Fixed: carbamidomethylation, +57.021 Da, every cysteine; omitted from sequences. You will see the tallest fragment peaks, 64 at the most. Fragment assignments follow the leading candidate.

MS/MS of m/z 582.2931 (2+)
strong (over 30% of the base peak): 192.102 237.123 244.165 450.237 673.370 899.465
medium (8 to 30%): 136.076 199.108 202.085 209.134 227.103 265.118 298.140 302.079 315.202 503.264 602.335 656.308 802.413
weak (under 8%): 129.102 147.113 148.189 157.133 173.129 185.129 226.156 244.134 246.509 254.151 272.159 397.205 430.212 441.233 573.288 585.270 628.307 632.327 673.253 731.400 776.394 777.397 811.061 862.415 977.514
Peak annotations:
| m/z | ion |
|---|---|
| 129.102 | y_1-H2O |
| 136.076 | Y immonium |
| 147.113 | y_1 |
| 199.108 | int. TP |
| 226.156 | y_2-H2O |
| 227.103 | int. PE |
| 237.123 | a_2 |
| 244.165 | y_2 |
| 265.118 | b_2 |
| 298.140 | int. PEA |
| 315.202 | y_3 |
| 397.205 | int. PEAV |
| 441.233 | y_9-H2O(2+) |
| 450.237 | y_9(2+) |
| 503.264 | y_5 |
| 573.288 | prec-H2O(2+) |
| 585.270 | int. PEAVGM |
| 602.335 | y_6 |
| 673.370 | y_7 |
| 802.413 | y_8 |
| 899.465 | y_9 |
Best match: YTPEAVGMAPK
ID confidence: high, 99%
Chemical formula: C52H82N12O16S | Calculated mass: 1162.5692 Da | Mass error: +2.1 ppm | Intensity explained: 76% | Protein: ASCH protein (BSQ49_04185, A0A3Q8CYC8) | Position in protein: 70-80 | Species: Liquorilactobacillus hordei | Order not shown by the fragments: Y1-T2, G7-M8

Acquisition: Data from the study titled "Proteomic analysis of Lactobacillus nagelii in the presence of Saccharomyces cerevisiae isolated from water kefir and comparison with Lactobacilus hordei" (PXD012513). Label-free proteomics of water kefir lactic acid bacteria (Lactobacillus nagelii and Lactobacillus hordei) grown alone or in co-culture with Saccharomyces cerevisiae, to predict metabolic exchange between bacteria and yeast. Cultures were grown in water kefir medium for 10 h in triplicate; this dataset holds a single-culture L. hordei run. Cultures TCA-precipitated, acetone washed, urea lysis with glass-bead disruption, DTT reduction, chloroacetamide alkylation, trypsin digestion, C18 desalting; nanoLC C18 120 min gradient on Q Exactive HF, data-dependent HCD, label-free. The peptides come from proteins digested with trypsin. Instrument: Q Exactive HF; fragmentation: HCD.